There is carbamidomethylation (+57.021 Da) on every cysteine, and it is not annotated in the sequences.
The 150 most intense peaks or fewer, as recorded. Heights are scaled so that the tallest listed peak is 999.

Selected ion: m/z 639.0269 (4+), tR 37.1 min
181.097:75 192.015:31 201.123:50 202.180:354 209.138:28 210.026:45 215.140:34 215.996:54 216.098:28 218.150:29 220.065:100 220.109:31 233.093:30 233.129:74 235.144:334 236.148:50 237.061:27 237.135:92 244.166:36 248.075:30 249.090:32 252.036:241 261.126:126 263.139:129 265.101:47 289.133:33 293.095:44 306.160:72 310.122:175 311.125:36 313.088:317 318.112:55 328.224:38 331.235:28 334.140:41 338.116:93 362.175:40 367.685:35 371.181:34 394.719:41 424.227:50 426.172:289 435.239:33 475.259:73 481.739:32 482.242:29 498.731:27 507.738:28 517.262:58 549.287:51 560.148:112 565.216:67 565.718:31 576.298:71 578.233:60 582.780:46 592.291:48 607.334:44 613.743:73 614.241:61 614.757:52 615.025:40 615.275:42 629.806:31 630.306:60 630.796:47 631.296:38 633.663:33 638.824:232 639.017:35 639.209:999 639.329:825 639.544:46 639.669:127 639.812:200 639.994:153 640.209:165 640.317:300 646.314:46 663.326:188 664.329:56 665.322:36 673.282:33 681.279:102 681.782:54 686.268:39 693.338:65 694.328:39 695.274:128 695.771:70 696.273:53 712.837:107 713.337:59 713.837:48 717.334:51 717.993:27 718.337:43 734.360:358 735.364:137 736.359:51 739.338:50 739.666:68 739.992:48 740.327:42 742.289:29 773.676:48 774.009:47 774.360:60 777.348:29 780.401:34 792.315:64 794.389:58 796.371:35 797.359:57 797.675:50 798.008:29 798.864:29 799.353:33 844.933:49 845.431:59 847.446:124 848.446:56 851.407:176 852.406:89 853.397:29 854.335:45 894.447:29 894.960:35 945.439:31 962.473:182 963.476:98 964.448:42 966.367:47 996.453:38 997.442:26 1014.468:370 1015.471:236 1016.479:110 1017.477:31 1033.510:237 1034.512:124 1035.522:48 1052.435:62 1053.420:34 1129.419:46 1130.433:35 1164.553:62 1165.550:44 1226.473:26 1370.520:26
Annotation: [(435.239, "y3"), (549.287, "y4"), (663.326, "y5"), (734.360, "y6"), (367.685, "y6^2"), (847.446, "y7"), (424.227, "y7^2"), (962.473, "y8"), (481.739, "y8^2"), (1033.510, "y9"), (517.262, "y9^2"), (1164.553, "y10"), (582.780, "y10^2"), (712.837, "y12^2"), (798.864, "y14^2"), (1129.419, "b9"), (565.216, "b9^2"), (1226.473, "b10"), (613.743, "b10^2"), (695.274, "b11^2"), (717.334, "y6-17"), (945.439, "y8-17"), (686.268, "b11-18^2"), (318.112, "MAD internal"), (578.233, "PYMAD internal"), (482.242, "y8^2 M+1"), (565.718, "b9^2 M+1"), (614.241, "b10^2 M+1"), (664.329, "y5 M+1"), (695.771, "b11^2 M+1"), (696.273, "b11^2 M+2"), (713.337, "y12^2 M+1"), (713.837, "y12^2 M+2"), (718.337, "y6-17 M+1"), (735.364, "y6 M+1"), (848.446, "y7 M+1"), (963.476, "y8 M+1"), (1034.512, "y9 M+1"), (1035.522, "y9 M+2"), (1165.550, "y10 M+1")]
Proposed peptide: YCTNM[+15.9949]EK[+14.0157]GDPYMADIANNCKK (high)
Mass error: -0.7 ppm | Intensity explained: 24% | Cleavages seen: 11 of 20 | Source protein: Photosystem II 11 kDa protein (PSB, D8LJ72) | Position in protein: 119-139 | Measured neutral mass: 2552.078 Da | Order not shown by the fragments: Y1-K7, G8-D9, C19-K21

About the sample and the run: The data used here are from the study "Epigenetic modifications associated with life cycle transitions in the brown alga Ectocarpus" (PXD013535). Organism of origin: Ectocarpus siliculosus. Sample details: strain: Ec32; material: histones from isolated nuclei; extract: acid-extracted histones, SDS-PAGE gel band, protease digest. Digestion: trypsin. The peptide ions were fragmented by HCD; the mass spectrometer was Q Exactive HF-X.